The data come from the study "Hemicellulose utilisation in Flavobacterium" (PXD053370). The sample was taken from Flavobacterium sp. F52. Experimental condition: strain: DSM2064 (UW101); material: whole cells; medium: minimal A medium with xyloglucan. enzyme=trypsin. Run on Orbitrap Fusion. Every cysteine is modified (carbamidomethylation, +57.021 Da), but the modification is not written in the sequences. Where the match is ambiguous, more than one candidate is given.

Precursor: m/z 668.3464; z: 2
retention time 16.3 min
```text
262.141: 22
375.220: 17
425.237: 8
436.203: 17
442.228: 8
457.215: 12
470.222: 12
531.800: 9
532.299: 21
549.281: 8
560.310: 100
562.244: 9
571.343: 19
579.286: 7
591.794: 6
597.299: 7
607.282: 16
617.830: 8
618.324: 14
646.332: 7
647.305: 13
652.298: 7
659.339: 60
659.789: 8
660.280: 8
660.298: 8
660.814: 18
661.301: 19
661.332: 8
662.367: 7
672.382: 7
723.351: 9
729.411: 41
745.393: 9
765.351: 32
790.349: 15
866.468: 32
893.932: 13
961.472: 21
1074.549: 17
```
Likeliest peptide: TDGPVHGTPVIDK [0.99]
Formula: C58H94N16O20 | Intensity explained: 64% | Backbone bonds with an ion: 9 of 12 | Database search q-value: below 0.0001
Fragment ions:
- 262.141: y2
- 375.220: y3
- 571.343: y5
- 672.382: y6
- 729.411: y7
- 866.468: y8
- 531.800: y10^2
- 560.310: y11^2
- 617.830: y12^2
- 470.222: b5
- 607.282: b6
- 765.351: b8
- 961.472: b10
- 1074.549: b11
- 442.228: a5
- 579.286: a6
- 659.339: precursor-18^2
- 425.237: int PVID